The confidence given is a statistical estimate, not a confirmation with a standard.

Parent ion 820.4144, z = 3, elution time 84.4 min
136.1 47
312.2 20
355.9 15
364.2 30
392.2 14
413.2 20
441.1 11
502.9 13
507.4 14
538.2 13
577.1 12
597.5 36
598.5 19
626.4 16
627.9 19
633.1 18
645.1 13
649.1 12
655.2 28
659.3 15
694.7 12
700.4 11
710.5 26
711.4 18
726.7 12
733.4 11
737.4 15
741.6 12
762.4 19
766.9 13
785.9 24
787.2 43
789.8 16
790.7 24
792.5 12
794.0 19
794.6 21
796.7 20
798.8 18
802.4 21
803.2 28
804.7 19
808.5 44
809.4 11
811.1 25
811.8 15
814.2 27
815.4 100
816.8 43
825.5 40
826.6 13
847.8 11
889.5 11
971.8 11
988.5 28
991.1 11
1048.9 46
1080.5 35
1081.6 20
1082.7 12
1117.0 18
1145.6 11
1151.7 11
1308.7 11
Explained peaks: y2 (312.2), y6 (710.5), y6^2+ (355.9), y7 (825.5), y8 (988.5), y13^2+ (804.7), y17^2+ (1048.9), y18^2+ (1117.0), b3 (364.2), b6 (737.4), b9 (1080.5), b11 (1308.7), b11^2+ (655.2), y16-H2O^2+ (991.1), b10^2+ or y5 (597.5), Imm-Y (136.1), y7 13C (826.6), b9 13C (1081.6)
Best candidate: LIHPYLDLDLDYYDLGVEHR
Match confidence: 0.99
Monoisotopic mass: 2458.2169 Da
Error: +1.8 ppm
Bond coverage: 10 of 19
Species: Methylorubrum extorquens
Precursor neutral mass: 2458.221 Da
Order taken from the database: P4-L6, L8-D9, L10-D11, L15-E18, H19-R20

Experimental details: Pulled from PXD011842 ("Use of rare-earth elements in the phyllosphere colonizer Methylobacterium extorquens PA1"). The material is from Methylorubrum extorquens PA1. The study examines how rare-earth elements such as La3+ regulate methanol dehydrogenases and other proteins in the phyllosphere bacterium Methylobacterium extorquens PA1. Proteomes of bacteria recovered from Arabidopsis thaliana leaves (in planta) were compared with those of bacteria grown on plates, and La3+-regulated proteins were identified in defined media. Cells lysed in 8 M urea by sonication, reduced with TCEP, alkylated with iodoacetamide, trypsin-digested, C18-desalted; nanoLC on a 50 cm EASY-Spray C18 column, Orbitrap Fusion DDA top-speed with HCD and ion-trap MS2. Recorded for this sample: strain: PA1; material: bacterial cells; setting: in planta (Arabidopsis thaliana phyllosphere). Digestion enzyme: trypsin. Instrument = Orbitrap Fusion; fragmentation = HCD. Fragment tolerance: 0.5 m/z.